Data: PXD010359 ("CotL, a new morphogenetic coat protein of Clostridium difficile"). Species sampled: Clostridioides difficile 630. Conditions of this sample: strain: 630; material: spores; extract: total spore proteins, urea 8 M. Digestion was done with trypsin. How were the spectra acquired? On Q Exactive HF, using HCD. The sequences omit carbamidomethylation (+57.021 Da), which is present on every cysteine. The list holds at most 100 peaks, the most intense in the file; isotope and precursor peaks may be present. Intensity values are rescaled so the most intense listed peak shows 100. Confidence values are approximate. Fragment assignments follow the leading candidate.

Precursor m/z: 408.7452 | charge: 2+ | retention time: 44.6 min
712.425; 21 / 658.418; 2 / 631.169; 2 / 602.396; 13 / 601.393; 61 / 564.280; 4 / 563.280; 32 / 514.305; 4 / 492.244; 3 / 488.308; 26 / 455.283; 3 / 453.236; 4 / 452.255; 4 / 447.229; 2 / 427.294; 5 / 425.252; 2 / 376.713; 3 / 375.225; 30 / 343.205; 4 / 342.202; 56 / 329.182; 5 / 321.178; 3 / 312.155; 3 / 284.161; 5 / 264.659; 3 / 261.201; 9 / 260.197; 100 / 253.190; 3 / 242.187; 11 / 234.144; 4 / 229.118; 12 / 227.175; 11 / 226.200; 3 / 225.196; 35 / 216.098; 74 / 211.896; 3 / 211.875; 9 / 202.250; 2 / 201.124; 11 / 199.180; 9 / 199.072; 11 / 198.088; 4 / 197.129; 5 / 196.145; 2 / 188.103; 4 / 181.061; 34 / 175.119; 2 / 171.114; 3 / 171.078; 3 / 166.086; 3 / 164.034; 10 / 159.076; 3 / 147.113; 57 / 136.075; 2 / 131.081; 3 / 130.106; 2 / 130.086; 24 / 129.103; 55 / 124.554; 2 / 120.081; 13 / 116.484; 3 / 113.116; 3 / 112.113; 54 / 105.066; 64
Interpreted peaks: 129.103: y1-H2O+, 130.086: y1-NH3+, 130.106: y1-H2O+ M+1, 147.113: y1+, 188.103: a2+, 198.088: b2-H2O+, 199.072: b2-NH3+, 199.180: int(IL-CO), 201.124: int(LD-CO), 216.098: b2+, 227.175: int(IL), 229.118: int(LD), 242.187: y2-H2O+, 260.197: y2+, 261.201: y2+ M+1, 312.155: b3-NH3+, 329.182: b3+, 342.202: int(ILD), 343.205: int(ILD) M+1, 375.225: y3+, 488.308: y4+, 601.393: y5+, 602.396: y5+ M+1, 712.425: y6-NH3+
Top candidate: SQILDIK
Confidence: 0.98
Modified residues: none
Mass error: +0.7 ppm
Share of listed intensity explained: 64%
Cleavages seen: 5 of 6
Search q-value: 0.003
Source protein: Chaperone protein ClpB (clpB, Q187Y8)
Protein's organism: Clostridioides difficile
Order not fixed by the main ion series: S1-Q2